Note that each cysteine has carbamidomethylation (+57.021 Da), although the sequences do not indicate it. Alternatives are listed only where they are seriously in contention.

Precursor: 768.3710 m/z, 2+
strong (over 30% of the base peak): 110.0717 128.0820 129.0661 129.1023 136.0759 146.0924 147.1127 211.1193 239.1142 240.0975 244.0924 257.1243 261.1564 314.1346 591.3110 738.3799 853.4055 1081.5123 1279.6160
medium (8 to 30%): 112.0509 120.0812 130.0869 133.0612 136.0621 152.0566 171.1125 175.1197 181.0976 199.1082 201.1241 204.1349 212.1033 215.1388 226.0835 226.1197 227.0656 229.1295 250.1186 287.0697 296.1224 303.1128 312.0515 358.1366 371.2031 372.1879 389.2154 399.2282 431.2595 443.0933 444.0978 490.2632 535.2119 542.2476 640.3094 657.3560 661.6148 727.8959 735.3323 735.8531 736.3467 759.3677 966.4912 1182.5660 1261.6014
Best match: QQPTDIDFTTQGGK, 0.99
Chemical formula: C65H102N18O25
Error: +0.7 ppm
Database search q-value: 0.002
Protein's organism: Caenorhabditis elegans
Neutral mass: 1534.727 Da
Termini: one end was not made by the enzyme
Peak identities:
mz,ion
120.0812,immonium F
129.1023,y1-H2O
130.0869,y1-NH3
147.1127,y1
171.1125,int. PT-CO
181.0976,int. PT-H2O
199.1082,int. PT
204.1349,y2
226.1197,int. QP
229.1295,a2
239.1142,b2-H2O
240.0975,b2-NH3
257.1243,b2
261.1564,y3
296.1224,int. PTD-H2O
314.1346,int. PTD
371.2031,y4-H2O
372.1879,y4-NH3
389.2154,y4
490.2632,y5
542.2476,int. PTDID
591.3110,y6
640.3094,y12^2
738.3799,y7
759.3677,precursor-H2O^2
853.4055,y8
966.4912,y9
1081.5123,y10
1182.5660,y11
1261.6014,y12-H2O
1279.6160,y12

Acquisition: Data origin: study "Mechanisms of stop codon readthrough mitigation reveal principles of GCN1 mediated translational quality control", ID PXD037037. The study covers Caenorhabditis elegans and Homo sapiens. Cleaved with trypsin. Fragment spectra were generated by HCD and measured on Q Exactive HF.